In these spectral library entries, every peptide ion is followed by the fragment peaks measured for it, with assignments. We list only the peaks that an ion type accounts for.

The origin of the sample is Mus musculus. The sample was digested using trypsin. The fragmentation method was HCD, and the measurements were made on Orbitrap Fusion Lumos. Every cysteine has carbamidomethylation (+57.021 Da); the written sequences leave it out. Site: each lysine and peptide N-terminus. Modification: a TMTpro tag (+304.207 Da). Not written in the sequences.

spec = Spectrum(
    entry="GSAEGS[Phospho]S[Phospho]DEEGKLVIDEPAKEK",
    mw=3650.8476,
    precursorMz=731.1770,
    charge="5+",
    data=[(245.077, 7, "internal-DE"), (259.092, 6, "internal-EE"), (305.214, 26, "tag ion"), (394.256, 18, "y5³⁺"), (449.268, 8, "b2"), (451.320, 27, "y1"), (490.331, 21, "internal-GK"), (506.836, 15, "y3²⁺"), (520.305, 22, "b3"), (542.354, 12, "y4²⁺"), (580.362, 13, "y2"), (590.880, 100, "y5²⁺"), (603.414, 13, "internal-GKL"), (619.373, 29, "internal-EGK"), (646.397, 12, "y6-H2O²⁺"), (649.347, 51, "b4"), (655.401, 27, "y6²⁺"), (706.368, 20, "b5"), (712.918, 76, "y7²⁺"), (747.132, 10, "y12³⁺"), (769.457, 69, "y8²⁺"), (818.990, 20, "y9²⁺"), (875.533, 7, "y10²⁺"), (902.914, 8, "b12-H3PO4²⁺"), (951.902, 9, "b12²⁺"), (959.448, 10, "b13-H3PO4²⁺")]
)
Confidence: 0.99

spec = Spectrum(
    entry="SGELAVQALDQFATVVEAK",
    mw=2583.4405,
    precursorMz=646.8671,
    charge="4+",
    data=[(120.081, 62, "immonium F"), (300.155, 16, "internal-GEL"), (305.214, 45, "tag ion"), (451.320, 100, "y1"), (504.346, 18, "y2-H2O"), (522.357, 50, "y2"), (576.331, 35, "y8-NH3²⁺"), (578.310, 40, "b3"), (651.399, 42, "y3"), (691.394, 50, "b4"), (744.423, 9, "b5-H2O"), (750.467, 28, "y4"), (762.431, 90, "b5"), (861.499, 23, "b6"), (950.583, 13, "y6")]
)
Confidence: 0.99